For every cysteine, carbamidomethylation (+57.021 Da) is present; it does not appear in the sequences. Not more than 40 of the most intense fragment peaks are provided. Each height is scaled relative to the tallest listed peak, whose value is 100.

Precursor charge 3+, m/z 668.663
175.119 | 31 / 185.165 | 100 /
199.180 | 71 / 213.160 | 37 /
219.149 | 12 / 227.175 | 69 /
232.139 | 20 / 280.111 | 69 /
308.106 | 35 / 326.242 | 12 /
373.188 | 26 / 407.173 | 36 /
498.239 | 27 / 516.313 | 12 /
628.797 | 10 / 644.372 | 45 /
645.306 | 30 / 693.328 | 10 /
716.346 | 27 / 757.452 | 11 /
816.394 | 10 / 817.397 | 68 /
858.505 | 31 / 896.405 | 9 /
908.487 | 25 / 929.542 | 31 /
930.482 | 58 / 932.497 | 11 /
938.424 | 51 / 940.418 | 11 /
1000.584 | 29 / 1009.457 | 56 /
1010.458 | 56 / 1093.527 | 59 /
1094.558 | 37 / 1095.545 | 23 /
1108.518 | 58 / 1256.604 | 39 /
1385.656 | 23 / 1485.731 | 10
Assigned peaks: 175.12: y(1)+ +R | 232.14: y(2)+ +G | 498.24: y(4)+ +HE | 645.31: y(5)+ +F | 716.35: y(6)+ +A | 817.40: y(7)+ +T | 930.48: y(8)+ +L | 1093.53: y(9)+ +Y | 1256.60: y(10)+ +Y | 628.80: y(10)++ | 1385.66: y(11)+ +E | 693.33: y(11)++ | 816.39: y(13)++ +FV | 896.41: y(14)++ +C | 213.16: b(2)+ +VI | 373.19: b(3)+ +C | 185.17: a(2)+ | 280.11: CF-CO internal | 308.11: CF internal | 407.17: CFV internal
Candidates, best first:
1. VICFVEYYLTAFHEGR (very high)
PTMs: only the fixed ones
Formula: C94H134N22O25S
Calculated mass: 2002.9611 Da
Matched intensity: 52%
Bonds covered: 12 of 15
From protein: Oxysterol-binding protein-related protein 10 (OSBPL10, Q9BXB5)
Residues: 455-470
Protein's organism: Homo sapiens
Measured neutral mass: 2002.967 Da
Stretches of unproven order: V1-I2, F4-V5, H13-E14

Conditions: Taxon: Homo sapiens. Recorded for this sample: strain: LoVo. Protein cleavage by trypsin. Fragmentation method: HCD.